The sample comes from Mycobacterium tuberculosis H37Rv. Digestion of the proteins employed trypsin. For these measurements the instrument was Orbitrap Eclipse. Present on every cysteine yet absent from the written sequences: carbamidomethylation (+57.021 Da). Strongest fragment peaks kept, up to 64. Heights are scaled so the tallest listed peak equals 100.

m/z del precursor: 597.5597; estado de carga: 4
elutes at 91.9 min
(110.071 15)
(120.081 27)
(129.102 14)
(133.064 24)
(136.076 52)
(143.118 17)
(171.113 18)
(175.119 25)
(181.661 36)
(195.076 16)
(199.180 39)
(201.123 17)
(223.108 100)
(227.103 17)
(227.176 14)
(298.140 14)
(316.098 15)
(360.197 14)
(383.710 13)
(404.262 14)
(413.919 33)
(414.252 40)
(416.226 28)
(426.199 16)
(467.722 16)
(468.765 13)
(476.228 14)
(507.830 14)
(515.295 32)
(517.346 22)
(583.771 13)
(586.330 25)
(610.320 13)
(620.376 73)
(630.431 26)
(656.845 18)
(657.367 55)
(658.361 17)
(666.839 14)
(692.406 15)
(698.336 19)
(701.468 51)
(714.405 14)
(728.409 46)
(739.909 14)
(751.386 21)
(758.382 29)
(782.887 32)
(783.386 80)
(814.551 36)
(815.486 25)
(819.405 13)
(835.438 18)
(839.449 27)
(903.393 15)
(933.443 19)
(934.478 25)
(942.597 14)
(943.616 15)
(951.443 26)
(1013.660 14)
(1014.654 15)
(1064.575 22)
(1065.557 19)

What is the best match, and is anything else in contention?
SYGLHETDTGSPEAQIALLTKR
Confidence: 99%

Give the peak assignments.
y1: 175.119
y3: 404.262
y4: 517.346
y5: 630.431
y6: 701.468
y7: 814.551
y11++: 620.376
y11+++: 413.919
y13++: 692.406
b8: 903.393
a2: 223.108
int. PEA: 298.140
int. PEAQ: 426.199
int. PEAQIA: 610.320
imm H: 110.071
imm Y: 136.076
y11+++ 13C: 414.252

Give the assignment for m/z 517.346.
Peak at m/z 517.346, assigned y4: the last 4 residues (LTKR), charge 1+.

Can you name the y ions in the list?
y1, y3, y4, y5, y6, y7, y11 and y13.

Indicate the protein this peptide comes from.
Small ribosomal subunit protein uS15 (rpsO, P9WH55), residues 14 to 35.

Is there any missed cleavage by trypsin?
The peptide has 1, after K21.